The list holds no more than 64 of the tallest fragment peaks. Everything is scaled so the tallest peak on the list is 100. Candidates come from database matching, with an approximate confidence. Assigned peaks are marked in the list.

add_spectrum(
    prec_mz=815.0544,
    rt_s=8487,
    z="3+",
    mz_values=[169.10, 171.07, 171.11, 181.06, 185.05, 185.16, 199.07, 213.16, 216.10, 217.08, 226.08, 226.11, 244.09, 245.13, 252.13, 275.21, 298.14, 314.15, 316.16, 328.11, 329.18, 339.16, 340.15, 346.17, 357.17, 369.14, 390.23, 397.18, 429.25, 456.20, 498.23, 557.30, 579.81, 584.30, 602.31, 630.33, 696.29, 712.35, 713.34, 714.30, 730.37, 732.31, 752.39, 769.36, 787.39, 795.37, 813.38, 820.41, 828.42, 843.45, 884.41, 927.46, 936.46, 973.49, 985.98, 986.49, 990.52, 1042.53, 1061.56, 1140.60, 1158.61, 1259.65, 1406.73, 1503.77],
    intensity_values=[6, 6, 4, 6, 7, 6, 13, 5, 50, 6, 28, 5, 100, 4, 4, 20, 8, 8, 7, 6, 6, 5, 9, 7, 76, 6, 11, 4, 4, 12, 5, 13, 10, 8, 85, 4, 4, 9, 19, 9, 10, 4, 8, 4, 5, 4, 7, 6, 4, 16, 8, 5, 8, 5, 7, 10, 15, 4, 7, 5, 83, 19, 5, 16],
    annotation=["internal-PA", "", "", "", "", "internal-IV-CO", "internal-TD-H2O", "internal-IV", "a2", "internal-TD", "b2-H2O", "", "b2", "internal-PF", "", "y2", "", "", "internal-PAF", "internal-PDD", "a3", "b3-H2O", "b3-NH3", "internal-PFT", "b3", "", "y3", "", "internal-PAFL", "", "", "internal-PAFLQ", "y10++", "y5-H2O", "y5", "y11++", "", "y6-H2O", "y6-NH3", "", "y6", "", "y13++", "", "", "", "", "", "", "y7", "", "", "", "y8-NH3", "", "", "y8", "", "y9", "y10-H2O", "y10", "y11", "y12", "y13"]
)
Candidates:
1. NEIVTDTS[Phospho]PFTPAFLQPDDKK: leaning, 80%
2. NEIVT[Phospho]DTSPFTPAFLQPDDKK: doubtful, 10%
3. NEIVTDT[Phospho]SPFTPAFLQPDDKK: doubtful, 10%
The site of the modification is ambiguous.

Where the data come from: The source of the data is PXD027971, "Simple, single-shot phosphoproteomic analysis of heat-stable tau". Species listed for the study: Macaca mulatta and Rattus norvegicus. Sample details: material: dorsolateral prefrontal cortex; time: 25.3 years of age; age group: aged; extract: heat-stable fraction, TiO2 phosphopeptide enrichment. Proteins were proteolysed with trypsin. The mass spectrometer used for acquisition was Q Exactive.